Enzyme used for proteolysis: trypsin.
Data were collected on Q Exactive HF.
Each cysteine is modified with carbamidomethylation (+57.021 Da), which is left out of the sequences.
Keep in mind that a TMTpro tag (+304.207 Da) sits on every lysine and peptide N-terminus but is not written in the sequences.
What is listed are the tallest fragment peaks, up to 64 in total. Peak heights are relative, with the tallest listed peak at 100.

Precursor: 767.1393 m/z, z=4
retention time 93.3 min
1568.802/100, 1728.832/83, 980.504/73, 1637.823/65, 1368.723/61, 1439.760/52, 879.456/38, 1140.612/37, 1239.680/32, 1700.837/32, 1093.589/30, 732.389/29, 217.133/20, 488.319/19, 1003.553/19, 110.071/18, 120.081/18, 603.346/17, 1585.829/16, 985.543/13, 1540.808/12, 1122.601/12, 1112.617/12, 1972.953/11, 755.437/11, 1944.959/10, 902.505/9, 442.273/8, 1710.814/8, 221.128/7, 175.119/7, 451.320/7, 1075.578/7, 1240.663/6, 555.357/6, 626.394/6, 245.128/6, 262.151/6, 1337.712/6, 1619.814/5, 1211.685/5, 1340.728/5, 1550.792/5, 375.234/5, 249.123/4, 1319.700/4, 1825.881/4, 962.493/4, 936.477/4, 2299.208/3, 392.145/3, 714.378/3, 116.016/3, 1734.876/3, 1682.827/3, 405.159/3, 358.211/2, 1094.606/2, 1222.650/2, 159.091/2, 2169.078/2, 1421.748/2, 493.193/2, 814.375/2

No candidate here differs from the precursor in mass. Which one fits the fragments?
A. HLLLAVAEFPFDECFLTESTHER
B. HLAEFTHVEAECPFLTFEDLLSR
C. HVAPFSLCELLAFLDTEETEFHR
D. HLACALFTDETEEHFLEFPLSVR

B; HLAEFTHVEAECPFLTFEDLLSR.

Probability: 99%
Interpreted peaks:
110.071: imm(H)
120.081: imm(F)
175.119: y(1)
217.133: internal-PF-CO
221.128: internal-FT-CO
245.128: internal-PF
249.123: internal-FT
262.151: y(2)
358.211: y(3)-NH3
375.234: y(3)
392.145: internal-FED
405.159: internal-CPF
442.273: b(1)
488.319: y(4)
493.193: internal-TFED
555.357: b(2)
603.346: y(5)
626.394: b(3)
714.378: y(6)-H2O
732.389: y(6)
755.437: b(4)
879.456: y(7)
902.505: b(5)
962.493: y(8)-H2O
980.504: y(8)
985.543: b(6)-H2O
1003.553: b(6)
1075.578: y(9)-H2O
1093.589: y(9)
1112.617: a(7)
1122.601: b(7)-H2O
1140.612: b(7)
1211.685: a(8)
1222.650: y(10)-H2O
1239.680: b(8)
1240.663: y(10)
1319.700: y(11)-H2O
1337.712: y(11)
1340.728: a(9)
1368.723: b(9)
1421.748: b(10)-H2O
1439.760: b(10)
1540.808: a(11)
1550.792: b(11)-H2O
1568.802: b(11)
1700.837: a(12)
1710.814: b(12)-H2O
1728.832: b(12)
1825.881: b(13)
1944.959: a(14)
1972.953: b(14)
2169.078: b(16)-H2O